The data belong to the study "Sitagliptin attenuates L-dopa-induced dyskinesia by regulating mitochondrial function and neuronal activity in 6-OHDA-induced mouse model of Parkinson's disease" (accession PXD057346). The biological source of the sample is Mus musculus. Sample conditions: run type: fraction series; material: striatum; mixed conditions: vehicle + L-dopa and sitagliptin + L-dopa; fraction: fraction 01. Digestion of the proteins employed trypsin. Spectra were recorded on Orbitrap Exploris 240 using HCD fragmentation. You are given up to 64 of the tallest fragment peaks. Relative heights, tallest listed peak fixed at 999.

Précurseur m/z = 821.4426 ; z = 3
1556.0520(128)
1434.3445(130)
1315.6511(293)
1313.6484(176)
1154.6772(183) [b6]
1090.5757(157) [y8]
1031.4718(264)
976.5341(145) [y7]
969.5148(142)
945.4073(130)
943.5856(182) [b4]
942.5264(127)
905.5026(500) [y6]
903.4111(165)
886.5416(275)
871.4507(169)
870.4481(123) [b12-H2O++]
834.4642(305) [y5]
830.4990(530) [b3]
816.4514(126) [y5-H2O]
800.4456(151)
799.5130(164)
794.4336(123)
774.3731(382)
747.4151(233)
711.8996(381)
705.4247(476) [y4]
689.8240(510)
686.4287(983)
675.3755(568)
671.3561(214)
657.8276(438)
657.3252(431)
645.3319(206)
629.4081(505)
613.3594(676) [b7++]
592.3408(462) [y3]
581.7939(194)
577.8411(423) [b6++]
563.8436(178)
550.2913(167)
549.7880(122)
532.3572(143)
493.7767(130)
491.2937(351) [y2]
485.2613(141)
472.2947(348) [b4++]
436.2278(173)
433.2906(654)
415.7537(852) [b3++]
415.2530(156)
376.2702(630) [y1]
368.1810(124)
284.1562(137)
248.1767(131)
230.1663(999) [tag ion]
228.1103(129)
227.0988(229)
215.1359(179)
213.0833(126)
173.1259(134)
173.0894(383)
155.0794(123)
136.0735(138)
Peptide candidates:
  (+229.16)-K(+229.16)QDLPNAM(+15.99)NAAEITDK(+229.16) (confidence 99%)
Modifications: a TMT 6/10/11-plex tag on the N-terminus, a TMT 6/10/11-plex tag on K1, oxidation on M8 and a TMT 6/10/11-plex tag on K16
Molecular formula: C97[13C]12H183N24[15N]3O34S
Calculated monoisotopic mass: 2461.3455 Da
Intensity explained: 40%
Bond coverage: 12 of 15
Observed mass: 2461.306 Da
Termini: one end was not made by the enzyme
Order not fixed by the main ion series: K1-D3, P5-N6